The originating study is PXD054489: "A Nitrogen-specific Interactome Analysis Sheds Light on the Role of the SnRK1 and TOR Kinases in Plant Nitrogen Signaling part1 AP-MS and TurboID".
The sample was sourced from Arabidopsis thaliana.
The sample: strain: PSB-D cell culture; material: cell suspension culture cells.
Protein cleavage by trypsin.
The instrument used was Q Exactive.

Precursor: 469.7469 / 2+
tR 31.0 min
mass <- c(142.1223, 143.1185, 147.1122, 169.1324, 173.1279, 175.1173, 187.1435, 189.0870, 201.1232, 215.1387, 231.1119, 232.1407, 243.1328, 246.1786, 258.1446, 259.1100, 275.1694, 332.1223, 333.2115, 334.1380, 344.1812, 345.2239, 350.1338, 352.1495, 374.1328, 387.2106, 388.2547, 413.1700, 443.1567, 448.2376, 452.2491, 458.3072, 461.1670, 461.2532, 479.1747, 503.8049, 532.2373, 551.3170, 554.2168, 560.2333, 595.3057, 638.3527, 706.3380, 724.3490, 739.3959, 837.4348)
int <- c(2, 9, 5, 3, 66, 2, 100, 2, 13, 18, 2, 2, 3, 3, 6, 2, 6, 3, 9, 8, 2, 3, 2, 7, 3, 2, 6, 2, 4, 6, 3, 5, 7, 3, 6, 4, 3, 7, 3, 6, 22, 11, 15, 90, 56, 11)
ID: TLEFDSVK
Posterior probability: 0.99
PTMs: none
Elemental formula: C42H67N9O15
Error: +3.8 ppm
Intensity explained: 53%
Backbone bonds with an ion: 7 of 7
Stretches of unproven order: none
Explained peaks:
147.1122  y1+
187.1435  a2+
215.1387  b2+
243.1328  int. LE
246.1786  y2+
332.1223  int. FDS-H2O
333.2115  y3+
344.1812  b3+
350.1338  int. FDS
448.2376  y4+
479.1747  int. EFDS
595.3057  y5+
706.3380  y6-H2O+
724.3490  y6+
837.4348  y7+